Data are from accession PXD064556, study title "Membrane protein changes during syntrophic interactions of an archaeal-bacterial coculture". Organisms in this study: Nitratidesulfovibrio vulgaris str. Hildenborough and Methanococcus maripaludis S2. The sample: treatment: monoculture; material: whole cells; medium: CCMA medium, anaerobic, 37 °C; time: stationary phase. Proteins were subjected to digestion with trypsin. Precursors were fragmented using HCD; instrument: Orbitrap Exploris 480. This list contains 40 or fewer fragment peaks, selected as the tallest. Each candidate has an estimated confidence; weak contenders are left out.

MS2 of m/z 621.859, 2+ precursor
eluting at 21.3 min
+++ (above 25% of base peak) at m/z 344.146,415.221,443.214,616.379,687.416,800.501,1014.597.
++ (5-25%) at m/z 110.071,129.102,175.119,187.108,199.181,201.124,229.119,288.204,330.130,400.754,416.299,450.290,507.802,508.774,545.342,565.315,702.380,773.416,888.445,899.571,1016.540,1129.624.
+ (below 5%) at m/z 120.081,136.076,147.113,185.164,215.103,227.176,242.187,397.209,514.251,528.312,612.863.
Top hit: IDDVIAAEKLR [0.99]
Mods: none
Backbone bonds with an ion: 10 of 10
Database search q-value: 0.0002
Stretches of unproven order: none
Fragment annotation: 175.119 = y1 | 288.204 = y2 | 416.299 = y3 | 545.342 = y4 | 616.379 = y5 | 687.416 = y6 | 800.501 = y7 | 400.754 = y7++ | 899.571 = y8 | 450.290 = y8++ | 1014.597 = y9 | 507.802 = y9++ | 1129.624 = y10 | 565.315 = y10++ | 229.119 = b2 | 344.146 = b3 | 443.214 = b4 | 528.312 = y4-NH3 | 201.124 = a2 | 415.221 = a4 | 187.108 = DV-CO internal | 215.103 = DV internal | 242.187 = KL internal | 330.130 = DDV internal